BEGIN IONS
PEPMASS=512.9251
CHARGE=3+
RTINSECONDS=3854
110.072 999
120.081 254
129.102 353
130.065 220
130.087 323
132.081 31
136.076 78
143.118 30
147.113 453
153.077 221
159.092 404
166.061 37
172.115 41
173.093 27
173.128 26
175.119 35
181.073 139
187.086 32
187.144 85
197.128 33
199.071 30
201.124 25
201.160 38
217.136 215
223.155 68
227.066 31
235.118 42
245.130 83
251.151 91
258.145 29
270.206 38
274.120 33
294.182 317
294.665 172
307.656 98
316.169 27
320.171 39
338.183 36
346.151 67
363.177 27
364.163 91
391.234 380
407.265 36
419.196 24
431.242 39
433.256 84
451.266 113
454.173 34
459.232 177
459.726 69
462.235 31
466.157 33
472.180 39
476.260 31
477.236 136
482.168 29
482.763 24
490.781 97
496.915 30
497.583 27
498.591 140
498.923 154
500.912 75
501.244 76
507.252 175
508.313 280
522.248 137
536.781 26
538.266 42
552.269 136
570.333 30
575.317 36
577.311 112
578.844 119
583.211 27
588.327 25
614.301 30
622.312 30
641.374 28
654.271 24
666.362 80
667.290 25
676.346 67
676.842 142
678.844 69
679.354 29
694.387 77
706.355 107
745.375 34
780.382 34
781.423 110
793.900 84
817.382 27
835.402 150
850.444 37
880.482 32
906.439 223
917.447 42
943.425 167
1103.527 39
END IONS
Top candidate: [Carbamyl]-HLSIHAEEWPFK
Probability correct: 99%
Molecular formula: C72H101N19O19 | Theoretical neutral mass: 1535.7521 Da | Bonds covered: 10 of 11 | Source protein: PR domain zinc finger protein 2 (PRDM2, Q13029) | Position in protein: 1152-1163 | Species: Homo sapiens
Peak labels:
110.07	Imm-H
120.08	Imm-F
129.10	y1-H2O
130.09	y1-NH3
147.11	y1
153.08	a1
159.09	Imm-W
173.13	internal LS-CO
181.07	b1
201.12	internal LS
223.16	internal IH-CO
245.13	internal PF
251.15	internal IH
294.18	y2
316.17	b5(2+)
320.17	internal SIH-H2O
338.18	internal SIH
363.18	b3-H2O
391.23	y3
451.27	internal LSIH
476.26	b4-H2O
507.25	precursor-NH3(3+)
522.25	y8(2+)
577.31	y4
622.31	y10(2+)
678.84	y11(2+)
706.36	y5
817.38	y6-H2O
835.40	y6
906.44	y7

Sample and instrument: Sample organism: Homo sapiens. Experimental condition: strain: U2OS; treatment: hydroxyurea; time: 2 h; extract: His10-SUMO-2 conjugate purification (denaturing). The peptides come from proteins digested with trypsin. Fragmentation was carried out by HCD.